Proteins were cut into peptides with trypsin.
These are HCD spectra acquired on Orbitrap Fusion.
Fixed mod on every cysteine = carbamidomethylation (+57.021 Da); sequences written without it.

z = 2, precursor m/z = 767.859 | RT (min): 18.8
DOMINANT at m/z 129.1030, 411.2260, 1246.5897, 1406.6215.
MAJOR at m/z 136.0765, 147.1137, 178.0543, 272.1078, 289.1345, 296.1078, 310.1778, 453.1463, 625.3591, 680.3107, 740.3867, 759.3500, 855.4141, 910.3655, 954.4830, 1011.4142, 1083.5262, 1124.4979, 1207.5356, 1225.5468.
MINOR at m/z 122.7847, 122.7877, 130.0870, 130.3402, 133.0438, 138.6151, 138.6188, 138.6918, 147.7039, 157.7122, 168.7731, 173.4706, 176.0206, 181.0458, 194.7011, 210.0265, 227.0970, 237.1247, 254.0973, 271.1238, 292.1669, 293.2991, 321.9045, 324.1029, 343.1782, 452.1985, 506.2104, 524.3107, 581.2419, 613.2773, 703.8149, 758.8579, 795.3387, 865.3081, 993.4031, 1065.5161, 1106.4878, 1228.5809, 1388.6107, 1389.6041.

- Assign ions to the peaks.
  y1 +K 147.1137, y2 +Y 310.1778, y3 +T 411.2260, y4 +I 524.3107, y5 +T 625.3591, y6 +D 740.3867, y7 +D 855.4141, y8 +V 954.4830, y9 +E 1083.5262, y10 +Y 1246.5897, y11 +C 1406.6215, y11++ 703.8149, b2 +KC 289.1345, b3 +Y 452.1985, b4 +E 581.2419, b5 +V 680.3107, b6 +D 795.3387, b7 +D 910.3655, b8 +T 1011.4142, b8++ 506.2104, b9 +I 1124.4979, b10 +T 1225.5468, b10++ 613.2773, b11 +Y 1388.6107, y1-H2O 129.1030, y1-NH3 130.0870, y2-H2O 292.1669, y9-H2O 1065.5161, y10-H2O 1228.5809, y11-NH3 1389.6041, b2-H2O 271.1238, b2-NH3 272.1078, b8-H2O 993.4031, b9-H2O 1106.4878, b10-H2O 1207.5356, p-H2O++ 758.8579, p-NH3++ 759.3500, int CY-CO 296.1078, int CY 324.1029, int CYE 453.1463, immonium C(cam) 133.0438, immonium Y 136.0765

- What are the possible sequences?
  KCYEVDDTITYK
Estimated confidence: very high, 99%
Also possible: none in contention